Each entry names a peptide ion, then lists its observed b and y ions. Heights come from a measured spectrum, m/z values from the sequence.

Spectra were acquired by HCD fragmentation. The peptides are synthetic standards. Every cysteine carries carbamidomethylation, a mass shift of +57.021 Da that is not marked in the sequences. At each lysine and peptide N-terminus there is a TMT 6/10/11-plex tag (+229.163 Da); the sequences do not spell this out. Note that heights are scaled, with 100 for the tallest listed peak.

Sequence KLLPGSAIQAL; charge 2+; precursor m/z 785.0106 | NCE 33
132.102  5 y1+
203.139  2 y2+
331.198  6 y3+
444.282  1 y4+
484.339  3 b5++
527.855  16 b6++
563.373  75 b7++
587.428  5 b1+
619.915  66 b8++
683.945  100 b9++
700.512  7 b2+
719.463  36 b10++
756.425  8 y8+
813.596  24 b3+
967.670  1 b5+
1054.703  4 b6+
1125.740  11 b7+
1238.824  12 b8+

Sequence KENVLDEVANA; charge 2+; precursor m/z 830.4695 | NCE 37
204.098  5 y2+
275.135  1 y3+
521.837  13 b5++
579.350  100 b6++
587.428  3 b1+
643.871  70 b7++
693.406  12 b8++
716.471  2 b2+
728.924  4 b9++
830.514  4 b3+
929.582  3 b4+
1042.666  2 b5+
1157.693  5 b6+
1286.736  3 b7+

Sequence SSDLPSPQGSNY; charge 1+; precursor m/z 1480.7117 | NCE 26
317.202  3 b1+
404.234  3 b2+
519.261  75 b3+
632.345  86 b4+
665.289  58 y6+
729.398  16 b5+
752.321  4 y7+
816.430  100 b6+
849.374  90 y8+
913.483  2 b7+
962.458  35 y9+
1041.541  43 b8+
1077.485  2 y10+
1098.563  19 b9+
1164.517  5 y11+
1185.595  25 b10+
1299.638  41 b11+

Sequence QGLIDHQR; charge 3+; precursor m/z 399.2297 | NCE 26
175.119  28 y1+
220.622  36 y3++
278.135  19 y4++
303.178  18 y2+
334.677  15 y5++
358.229  9 b1+
415.250  73 b2+
440.236  48 y3+
528.334  100 b3+
555.263  71 y4+
641.418  9 b4+
668.347  21 y5+
756.445  22 b5+
838.453  3 y7+

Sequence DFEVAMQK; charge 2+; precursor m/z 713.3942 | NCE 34
345.197  78 b1+
376.276  56 y1+
492.266  26 b2+
504.334  47 y2+
621.308  100 b3+
635.375  39 y3+
706.412  62 y4+
720.377  59 b4+
791.414  62 b5+
805.480  37 y5+
922.454  24 b6+
934.523  13 y6+
1050.513  15 b7+
1081.591  18 y7+

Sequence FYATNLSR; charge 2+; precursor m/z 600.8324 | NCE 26
175.119  100 y1+
824.426  100 y7+
826.430  100 b5+
1026.546  100 b7+

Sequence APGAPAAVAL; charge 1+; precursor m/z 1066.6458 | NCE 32
203.139  2 y2+
301.207  82 b1+
398.260  5 b2+
455.282  21 b3+
526.319  100 b4+
541.334  23 y6+
612.372  2 y7+
623.371  4 b5+
694.409  23 b6+
765.446  44 b7+
766.446  45 y9+
864.514  33 b8+
935.551  16 b9+

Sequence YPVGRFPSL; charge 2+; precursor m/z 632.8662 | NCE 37
132.102  2 y1+
219.134  7 y2+
316.187  32 y3+
393.234  100 b1+
401.742  45 b5++
436.753  3 y8++
463.255  9 y4+
475.276  8 b6++
490.286  3 b2+
523.803  2 b7++
567.319  7 b8++
589.355  18 b3+
619.356  2 y5+
646.376  8 b4+
676.378  8 y6+
775.446  5 y7+
802.477  2 b5+
872.499  98 y8+

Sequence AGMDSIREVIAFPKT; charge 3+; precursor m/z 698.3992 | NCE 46
120.066  3 y1+
120.081  33 Imm-F
287.692  3 y3++
301.207  32 b1+
358.229  23 b2+
477.323  22 y2+
480.760  15 b7++
489.269  22 b3+
545.282  21 b8++
574.376  100 y3+
594.816  17 b9++
604.296  99 b4+
651.358  23 b10++
686.876  18 b11++
691.328  63 b5+
721.445  21 y4+
745.451  11 y11++
760.411  7 b12++
792.482  14 y5+
804.412  21 b6+
905.566  6 y6+
1372.746  3 b11+

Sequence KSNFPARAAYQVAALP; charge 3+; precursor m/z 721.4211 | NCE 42
116.071  69 y1+
229.155  13 y2+
294.218  4 b1++
337.734  3 b2++
394.755  9 b3++
468.289  10 b4++
552.334  3 b6++
587.428  11 b1+
598.356  18 y6+
630.385  8 b7++
665.903  4 b8++
701.422  9 b9++
782.954  35 b10++
788.503  5 b3+
846.983  100 b11++
896.517  36 b12++
932.036  28 b13++
935.571  4 b4+
967.554  6 b14++

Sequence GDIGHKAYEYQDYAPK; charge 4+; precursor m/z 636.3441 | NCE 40
237.168  25 y2++
287.192  1 b1+
355.195  11 b5++
356.219  28 b6+++
376.276  39 y1+
379.898  34 b7+++
402.219  23 b2+
434.252  10 b8+++
473.328  100 y2+
477.266  26 b9+++
515.303  5 b3+
531.621  5 b10+++
533.824  21 b6++
544.366  14 y3+
569.343  20 b7++
572.324  21 b4+
574.307  3 b11+++
612.649  9 b12+++
650.874  16 b8++
707.429  6 y4+
709.383  4 b5+
715.396  31 b9++
796.927  7 b10++
822.456  6 y5+
860.957  3 b11++
918.470  21 b12++
1113.578  1 y7+